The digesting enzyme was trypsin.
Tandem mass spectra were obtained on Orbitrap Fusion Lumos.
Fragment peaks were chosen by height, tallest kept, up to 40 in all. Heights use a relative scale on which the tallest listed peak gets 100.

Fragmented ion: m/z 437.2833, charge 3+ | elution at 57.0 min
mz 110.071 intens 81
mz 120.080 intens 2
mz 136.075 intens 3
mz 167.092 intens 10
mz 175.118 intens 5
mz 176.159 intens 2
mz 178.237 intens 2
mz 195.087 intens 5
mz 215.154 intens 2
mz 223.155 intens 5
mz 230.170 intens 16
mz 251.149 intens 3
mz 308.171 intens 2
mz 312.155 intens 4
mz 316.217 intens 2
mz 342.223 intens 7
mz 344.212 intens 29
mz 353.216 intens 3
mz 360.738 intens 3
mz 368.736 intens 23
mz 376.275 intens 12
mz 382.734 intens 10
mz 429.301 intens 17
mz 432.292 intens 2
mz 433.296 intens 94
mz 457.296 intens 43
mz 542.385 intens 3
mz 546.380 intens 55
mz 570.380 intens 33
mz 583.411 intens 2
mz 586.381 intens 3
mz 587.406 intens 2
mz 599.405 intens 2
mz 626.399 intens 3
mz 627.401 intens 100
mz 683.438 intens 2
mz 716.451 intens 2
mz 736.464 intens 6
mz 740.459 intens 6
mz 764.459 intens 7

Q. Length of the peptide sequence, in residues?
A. 8 amino acid residues.

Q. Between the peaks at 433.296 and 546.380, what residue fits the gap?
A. Gap: 113.084 | Match: leucine or isoleucine (L/I) | Residue mass: 113.084

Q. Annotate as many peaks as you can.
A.
- y1, 376.275
- y2, 433.296
- y3, 546.380
- y4, 683.438
- y4^2, 342.223
- y5, 740.459
- b1, 344.212
- b2, 457.296
- b3, 570.380
- b4, 627.401
- b5, 764.459
- b5^2, 382.734
- a1, 316.217
- a2, 429.301
- a3, 542.385
- a4, 599.405
- a5, 736.464
- int. GH-CO, 167.092
- int. GH, 195.087
- int. HL-CO, 223.155
- int. HL, 251.149
- int. LGH, 308.171
- imm H, 110.071
- whole tag, 230.170

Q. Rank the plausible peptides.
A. (tmt)-NILGHLGK(tmt)
Confidence in the match: 99%
Close rivals: nothing close